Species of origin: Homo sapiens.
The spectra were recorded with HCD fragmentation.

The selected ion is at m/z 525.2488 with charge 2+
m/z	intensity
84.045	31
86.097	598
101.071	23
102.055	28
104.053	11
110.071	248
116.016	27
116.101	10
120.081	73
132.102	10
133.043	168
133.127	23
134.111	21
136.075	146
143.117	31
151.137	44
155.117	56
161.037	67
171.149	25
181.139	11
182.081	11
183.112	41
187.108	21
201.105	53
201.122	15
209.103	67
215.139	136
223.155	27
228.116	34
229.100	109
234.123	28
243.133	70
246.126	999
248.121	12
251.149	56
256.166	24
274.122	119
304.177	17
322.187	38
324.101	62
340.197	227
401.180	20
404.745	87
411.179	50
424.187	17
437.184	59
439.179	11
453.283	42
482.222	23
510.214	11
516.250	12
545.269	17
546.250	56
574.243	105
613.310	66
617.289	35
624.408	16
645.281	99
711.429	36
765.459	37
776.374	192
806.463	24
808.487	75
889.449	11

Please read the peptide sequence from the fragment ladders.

Given a precursor m/z of 525.2488 and a charge of 2+, the neutral mass equals 1048.483 Da.

Reading from the C-terminal end, the y series starts at water plus a proton (19.018):
y1 132.102: +113.084 = L/I
y3 340.197: +208.095 = a mass that would fit A + H
y4 453.283: +113.086 = L/I
y5 613.310: +160.027 = C(+57.02)
y6 776.374: +163.064 = Y
y7 889.449: +113.075 = L/I
From the last y ion to the intact peptide (MH+): 160.04 = C(+57.02)

Here is the b series, read from the N-terminus and starting from a proton (1.007):
b2 274.122: +273.115 = a mass that would fit C(+57.02) + L/I, or S + W
b3 437.184: +163.062 = Y

What the steps support is C(+57.02)LYC(+57.02)L[208.095 Da]L; they leave the rest open. L stands for leucine or isoleucine, which have the same mass.

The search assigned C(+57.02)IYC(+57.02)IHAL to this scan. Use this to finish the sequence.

HA weighs 208.096, for the gap of 208.095.
The peptide's calculated mass is 1048.483 Da.

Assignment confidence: almost certain
Peak labels: 132.102 -> y1, 340.197 -> y3, 453.283 -> y4, 613.310 -> y5, 776.374 -> y6, 889.449 -> y7, 274.122 -> b2, 437.184 -> b3, 424.187 -> b6++, 322.187 -> y3-H2O, 133.043 -> a1, 246.126 -> a2, 209.103 -> int HA, 223.155 -> int IH-CO, 251.149 -> int IH, 324.101 -> int YC(+57.02), 411.179 -> int C(+57.02)IH, 574.243 -> int YC(+57.02)IH, 86.097 -> imm(L/I), 110.071 -> imm(H), 136.075 -> imm(Y)